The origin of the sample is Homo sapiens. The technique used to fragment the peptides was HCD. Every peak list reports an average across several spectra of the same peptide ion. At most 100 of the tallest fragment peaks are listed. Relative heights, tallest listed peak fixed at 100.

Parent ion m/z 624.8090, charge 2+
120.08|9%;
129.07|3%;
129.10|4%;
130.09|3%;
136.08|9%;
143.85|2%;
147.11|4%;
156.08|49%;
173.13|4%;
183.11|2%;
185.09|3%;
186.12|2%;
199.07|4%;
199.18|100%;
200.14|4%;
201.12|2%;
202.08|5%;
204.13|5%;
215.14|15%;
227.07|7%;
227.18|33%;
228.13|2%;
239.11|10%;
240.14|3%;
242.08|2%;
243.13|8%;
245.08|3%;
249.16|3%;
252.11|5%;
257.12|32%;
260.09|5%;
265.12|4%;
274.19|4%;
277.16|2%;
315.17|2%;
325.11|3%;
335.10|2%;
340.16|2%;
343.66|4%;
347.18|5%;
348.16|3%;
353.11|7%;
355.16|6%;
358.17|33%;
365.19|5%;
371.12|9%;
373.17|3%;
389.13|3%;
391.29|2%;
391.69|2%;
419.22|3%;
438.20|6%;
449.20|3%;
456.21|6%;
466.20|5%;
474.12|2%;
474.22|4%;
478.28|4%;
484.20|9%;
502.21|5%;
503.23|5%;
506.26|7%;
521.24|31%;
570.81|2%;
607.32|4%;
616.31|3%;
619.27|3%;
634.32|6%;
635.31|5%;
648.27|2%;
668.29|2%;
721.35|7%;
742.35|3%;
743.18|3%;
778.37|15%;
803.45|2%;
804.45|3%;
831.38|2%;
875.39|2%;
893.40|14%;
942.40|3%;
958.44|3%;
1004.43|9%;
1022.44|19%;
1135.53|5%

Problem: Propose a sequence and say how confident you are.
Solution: ILEDGSIYTTH [0.99]

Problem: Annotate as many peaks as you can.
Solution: {"136.08": "imm Y", "156.08": "y1", "173.13": "int. SI-CO", "183.11": "int. SI-H2O", "199.18": "a2", "201.12": "int. SI", "215.14": "int. LE-CO", "227.07": "int. ED-H2O", "227.18": "b2", "239.11": "y2-H2O", "242.08": "int. DGS-H2O", "243.13": "int. LE", "245.08": "int. ED", "249.16": "int. IY-CO", "257.12": "y2", "260.09": "int. DGS", "265.12": "int. YT", "277.16": "int. IY", "340.16": "y3-H2O", "358.17": "y3", "373.17": "int. DGSI", "389.13": "int. EDGS", "438.20": "y8-H2O²⁺", "503.23": "y4-H2O", "521.24": "y4", "634.32": "y5", "721.35": "y6", "778.37": "y7", "875.39": "y8-H2O", "893.40": "y8", "1004.43": "y9-H2O", "1022.44": "y9", "1135.53": "y10"}

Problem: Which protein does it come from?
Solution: Desmocollin-1 (DSC1, Q08554), residues 71 to 81.

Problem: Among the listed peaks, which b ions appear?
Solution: b2.

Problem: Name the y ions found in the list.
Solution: y1, y2, y3, y4, y5, y6, y7, y8, y9 and y10.